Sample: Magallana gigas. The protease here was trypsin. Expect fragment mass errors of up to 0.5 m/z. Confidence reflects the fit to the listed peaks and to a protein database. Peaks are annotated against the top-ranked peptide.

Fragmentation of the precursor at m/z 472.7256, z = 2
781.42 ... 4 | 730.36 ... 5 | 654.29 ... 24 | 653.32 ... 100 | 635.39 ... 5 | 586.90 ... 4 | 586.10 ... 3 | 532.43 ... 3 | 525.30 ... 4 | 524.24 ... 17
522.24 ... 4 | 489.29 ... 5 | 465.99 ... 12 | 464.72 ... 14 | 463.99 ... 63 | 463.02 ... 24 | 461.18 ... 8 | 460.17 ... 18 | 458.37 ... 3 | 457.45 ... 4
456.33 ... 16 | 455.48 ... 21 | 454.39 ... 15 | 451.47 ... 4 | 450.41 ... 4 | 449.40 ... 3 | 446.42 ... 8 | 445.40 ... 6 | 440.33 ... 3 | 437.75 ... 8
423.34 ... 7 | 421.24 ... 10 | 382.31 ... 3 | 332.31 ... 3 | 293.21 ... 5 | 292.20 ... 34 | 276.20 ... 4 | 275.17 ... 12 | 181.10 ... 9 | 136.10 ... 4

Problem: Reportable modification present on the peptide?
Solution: None to report.

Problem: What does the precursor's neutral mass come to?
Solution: Multiplying (m/z − 1.00728) by 2 gives a neutral mass of 943.437 Da.

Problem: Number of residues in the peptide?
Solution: 7 residues long.

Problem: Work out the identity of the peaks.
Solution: 276.20 -> y2 +TR, 423.34 -> y3 +F, 524.24 -> y4 +T, 653.32 -> y5 +E, 781.42 -> y6 +Q, 292.20 -> b2 +YQ, 421.24 -> b3 +E, 522.24 -> b4 +T, 635.39 -> y5-H2O, 275.17 -> b2-NH3, 463.99 -> parent-H2O++, 525.30 -> y4 isotope, 654.29 -> y5 isotope

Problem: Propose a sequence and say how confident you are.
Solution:
1. YQETFTR, 0.99

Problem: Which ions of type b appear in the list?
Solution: b2, b3 and b4.

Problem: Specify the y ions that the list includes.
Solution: y2, y3, y4, y5 and y6.